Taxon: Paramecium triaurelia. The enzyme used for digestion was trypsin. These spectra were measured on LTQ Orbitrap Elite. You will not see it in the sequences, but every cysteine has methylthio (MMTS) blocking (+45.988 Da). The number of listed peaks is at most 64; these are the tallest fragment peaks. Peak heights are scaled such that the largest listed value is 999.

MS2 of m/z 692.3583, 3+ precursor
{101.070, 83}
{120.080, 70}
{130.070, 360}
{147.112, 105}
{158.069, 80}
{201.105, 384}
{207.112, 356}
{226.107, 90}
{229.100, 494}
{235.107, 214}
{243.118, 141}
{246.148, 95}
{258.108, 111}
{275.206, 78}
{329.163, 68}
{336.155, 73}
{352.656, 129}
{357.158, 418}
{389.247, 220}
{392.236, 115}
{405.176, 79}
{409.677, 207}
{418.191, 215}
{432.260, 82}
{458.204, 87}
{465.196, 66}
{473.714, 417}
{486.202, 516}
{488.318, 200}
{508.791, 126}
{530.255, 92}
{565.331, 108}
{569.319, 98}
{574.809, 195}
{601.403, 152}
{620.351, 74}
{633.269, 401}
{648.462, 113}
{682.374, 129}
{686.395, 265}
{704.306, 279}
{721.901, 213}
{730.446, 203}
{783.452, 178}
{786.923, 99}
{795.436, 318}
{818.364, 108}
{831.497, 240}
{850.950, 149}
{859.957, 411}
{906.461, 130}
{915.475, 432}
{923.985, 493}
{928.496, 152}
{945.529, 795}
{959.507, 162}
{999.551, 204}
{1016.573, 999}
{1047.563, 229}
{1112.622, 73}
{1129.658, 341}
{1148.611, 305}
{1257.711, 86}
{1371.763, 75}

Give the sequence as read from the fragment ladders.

Since the precursor at m/z 692.3583 has charge 3+, its neutral mass is 2074.053 Da.

The y ions, taken from the C-terminus, build up from water plus a proton (19.018):
y1 147.112: +128.094 = K
y2 275.206: +128.094 = K
y3 389.247: +114.041 = N
y4 488.318: +99.071 = V
y5 601.403: +113.085 = L/I
y6 730.446: +129.043 = E
y7 831.497: +101.051 = T
y8 945.529: +114.032 = N
y9 1016.573: +71.044 = A
y10 1129.658: +113.085 = L/I
y11 1257.711: +128.053 = Q
y12 1371.763: +114.052 = N
How far from the last y ion to MH+? 703.30 = a gap of unknown composition

The b series goes from the N-terminus, and its starting value is a proton (1.007):
b2 229.100: +228.093 = a gap, perhaps D + L/I, or E + V, or M + P, or N + N
b3 357.158: +128.058 = Q
b4 486.202: +129.044 = E
b5 633.269: +147.067 = F
b6 704.306: +71.037 = A

Result: <gap 228.093>QEFANQLANTELVNKK, incomplete where a mass is shown. L is written for L/I.

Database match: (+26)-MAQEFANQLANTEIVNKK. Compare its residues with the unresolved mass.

- (+26)-MA: calculated 228.093, observed 228.093
The whole peptide comes to 2074.052 Da, against 2074.053 measured.

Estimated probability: 85%
Peak identities: y1 at 147.11; y2 at 275.21; y3 at 389.25; y4 at 488.32; y5 at 601.40; y6 at 730.45; y7 at 831.50; y8 at 945.53; y9 at 1016.57; y9²⁺ at 508.79; y10 at 1129.66; y10²⁺ at 565.33; y11 at 1257.71; y12 at 1371.76; y13²⁺ at 721.90; y14²⁺ at 795.44; y15²⁺ at 859.96; y16²⁺ at 923.99; y17²⁺ at 959.51; b2 at 229.10; b3 at 357.16; b4 at 486.20; b5 at 633.27; b6 at 704.31; y9-NH3 at 999.55; y10-NH3 at 1112.62; y11-H2O²⁺ at 620.35; y14-NH3²⁺ at 786.92; y15-H2O²⁺ at 850.95; y16-NH3²⁺ at 915.48; a1 at 130.07; a2 at 201.11; a3 at 329.16; a4 at 458.20; internal-QE at 258.11; internal-QEF at 405.18; imm(Q) at 101.07; imm(F) at 120.08